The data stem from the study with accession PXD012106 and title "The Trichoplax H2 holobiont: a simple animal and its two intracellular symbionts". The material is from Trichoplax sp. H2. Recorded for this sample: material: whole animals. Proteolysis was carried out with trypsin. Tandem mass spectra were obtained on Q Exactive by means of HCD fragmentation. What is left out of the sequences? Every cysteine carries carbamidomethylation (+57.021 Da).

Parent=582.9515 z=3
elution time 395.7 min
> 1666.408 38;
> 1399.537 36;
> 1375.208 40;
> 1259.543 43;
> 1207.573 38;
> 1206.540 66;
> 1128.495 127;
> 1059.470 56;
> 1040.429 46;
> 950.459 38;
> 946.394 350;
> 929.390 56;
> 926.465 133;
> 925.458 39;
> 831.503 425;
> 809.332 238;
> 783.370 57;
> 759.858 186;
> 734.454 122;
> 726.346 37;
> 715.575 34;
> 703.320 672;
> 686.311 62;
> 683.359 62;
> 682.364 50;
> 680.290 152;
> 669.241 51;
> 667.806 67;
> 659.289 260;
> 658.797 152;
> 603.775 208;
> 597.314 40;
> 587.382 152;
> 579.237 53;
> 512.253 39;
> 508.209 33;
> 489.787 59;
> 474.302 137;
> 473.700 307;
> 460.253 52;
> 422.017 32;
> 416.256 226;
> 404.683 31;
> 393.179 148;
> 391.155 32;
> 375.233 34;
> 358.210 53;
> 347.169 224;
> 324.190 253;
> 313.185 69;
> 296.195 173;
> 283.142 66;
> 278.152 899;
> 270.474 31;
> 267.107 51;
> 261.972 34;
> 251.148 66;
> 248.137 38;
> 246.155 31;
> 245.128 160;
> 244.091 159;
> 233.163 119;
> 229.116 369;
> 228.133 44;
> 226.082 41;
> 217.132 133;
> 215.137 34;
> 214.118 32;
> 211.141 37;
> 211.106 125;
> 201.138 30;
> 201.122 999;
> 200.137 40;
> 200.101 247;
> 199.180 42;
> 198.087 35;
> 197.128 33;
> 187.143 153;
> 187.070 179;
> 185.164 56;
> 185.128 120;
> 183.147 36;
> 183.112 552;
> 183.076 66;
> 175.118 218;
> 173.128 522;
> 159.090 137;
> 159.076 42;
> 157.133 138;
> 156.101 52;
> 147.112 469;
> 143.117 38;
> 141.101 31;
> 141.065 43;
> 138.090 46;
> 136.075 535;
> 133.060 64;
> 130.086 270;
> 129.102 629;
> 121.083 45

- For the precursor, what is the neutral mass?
  Result 1745.833 Da; calc: (m/z − 1.00728) × 3.

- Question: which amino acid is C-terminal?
  Residue: lysine (K).

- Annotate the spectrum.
  201.122	a2
278.152	y2
703.320	y12^2
129.102	y1-H2O
147.112	y1
229.116	b2
946.394	y8
473.700	y8^2
130.086	y1-NH3
659.289	y11-NH3^2
324.190	b3-H2O
200.101	internal AQ
809.332	y7
347.169	internal AQF
603.775	y10^2
759.858	y13^2
187.070	internal AD
658.797	y11-H2O^2
680.290	y6
393.179	y3
157.133	internal IA-CO
211.106	b2-H2O
185.128	internal IA
313.185	internal IAQ
667.806	y11^2
251.148	internal LH
1206.540	y10
1059.470	y9
579.237	y5
460.253	internal IAQF
267.107	internal HE
159.076	internal AD-CO
726.346	b13-H2O^2
508.209	y4

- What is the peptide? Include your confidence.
  EVIAQFLHETADDMK
Probability: 0.99
Competing matches: -

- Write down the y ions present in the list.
  y1, y2, y3, y4, y5, y6, y7, y8, y9, y10, y11, y12 and y13.